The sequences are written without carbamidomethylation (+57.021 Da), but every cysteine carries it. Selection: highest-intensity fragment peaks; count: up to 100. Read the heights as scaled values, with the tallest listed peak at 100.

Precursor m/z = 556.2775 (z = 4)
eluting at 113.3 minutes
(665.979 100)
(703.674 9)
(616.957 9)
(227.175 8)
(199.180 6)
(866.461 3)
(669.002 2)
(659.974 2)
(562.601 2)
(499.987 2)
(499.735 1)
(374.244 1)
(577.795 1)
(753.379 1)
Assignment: ILFYERMDTIGHDDEVIR
Confidence: high, 90%
Modified residues: none
Chemical formula: C98H152N26O31S
Precursor error: -1.3 ppm
Share of listed intensity explained: 94%
Bonds covered: 5 of 17
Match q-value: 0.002
Source protein: Ubiquitin carboxyl-terminal hydrolase 9X (Usp9x, P70398)
Protein positions: 1950-1967
Precursor neutral mass: 2221.081 Da
Specificity: one end was not made by the enzyme
Peak identities: a2 (199.180) | b2 (227.175) | b3 (374.244) | y16^4+ (499.735) | y16^4+ 13C (499.987) | y14^3+ (562.601) | y10^2+ (577.795) | y15^3+ (616.957) | y16^3+ (665.979) | y17^3+ (703.674)

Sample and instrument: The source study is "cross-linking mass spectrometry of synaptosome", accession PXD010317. The sample was prepared from Mus musculus. Recorded for this sample: run type: fraction series; strain: C57BL/6; material: hippocampus; extract: synaptosome fraction; treatment: DSSO cross-linking; fraction: SCX fraction 18. Digestion: trypsin. The mass spectrometer used was LTQ Orbitrap Elite, with CID as the fragmentation method.